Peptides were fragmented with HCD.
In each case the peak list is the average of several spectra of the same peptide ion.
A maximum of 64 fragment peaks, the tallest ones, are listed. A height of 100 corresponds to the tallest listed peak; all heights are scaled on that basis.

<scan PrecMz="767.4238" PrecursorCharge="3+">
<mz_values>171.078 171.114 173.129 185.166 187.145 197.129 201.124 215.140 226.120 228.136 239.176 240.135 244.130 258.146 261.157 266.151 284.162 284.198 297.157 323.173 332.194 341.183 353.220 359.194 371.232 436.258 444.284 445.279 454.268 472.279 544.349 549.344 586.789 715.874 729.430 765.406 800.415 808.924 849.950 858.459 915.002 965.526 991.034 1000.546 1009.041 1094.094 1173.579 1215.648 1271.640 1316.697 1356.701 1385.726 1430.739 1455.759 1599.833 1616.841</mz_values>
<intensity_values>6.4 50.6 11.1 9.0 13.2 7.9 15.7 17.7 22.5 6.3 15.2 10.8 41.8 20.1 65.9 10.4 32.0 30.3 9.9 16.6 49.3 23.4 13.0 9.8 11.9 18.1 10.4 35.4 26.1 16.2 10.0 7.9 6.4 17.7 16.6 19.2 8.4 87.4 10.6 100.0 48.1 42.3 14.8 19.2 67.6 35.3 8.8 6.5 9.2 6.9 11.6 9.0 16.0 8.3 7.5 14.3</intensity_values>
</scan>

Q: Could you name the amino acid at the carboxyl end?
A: Residue: lysine (K).

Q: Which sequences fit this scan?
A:
* IGLSTLVSVNTTNRDGQVLANK | 0.99

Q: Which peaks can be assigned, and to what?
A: 171.114 b(2) | 173.129 int(LS-CO) | 187.145 int(TL-CO) | 197.129 int(TL-H2O) | 201.124 int(LS) | 215.140 int(TL) | 228.136 int(QV) | 240.135 int(GLS-H2O) | 244.130 y(2)-NH3 | 258.146 int(GLS) | 261.157 y(2) | 284.198 b(3) | 332.194 y(3) | 353.220 b(4)-H2O | 359.194 int(GLST) | 371.232 b(4) | 444.284 a(5) | 445.279 y(4) | 454.268 b(5)-H2O | 472.279 b(5) | 544.349 y(5) | 715.874 y(13)++ | 729.430 y(7) | 765.406 y(14)++ | 800.415 y(15)-NH3++ | 808.924 y(15)++ | 849.950 y(16)-NH3++ | 858.459 y(16)++ | 915.002 y(17)++ | 965.526 y(18)++ | 1009.041 y(19)++ | 1094.094 y(21)++ | 1215.648 y(11) | 1316.697 y(12) | 1430.739 y(13) | 1616.841 y(15)

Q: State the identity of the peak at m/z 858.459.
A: m/z 858.459 is due to y(16)++, that is, the last 16 residues (VSVNTTNRDGQVLANK), charge 2+.

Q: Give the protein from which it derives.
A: Multidrug export protein EmrA (emrA, P27303), residues 337 to 358.

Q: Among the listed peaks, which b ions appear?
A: b2, b3, b4 and b5.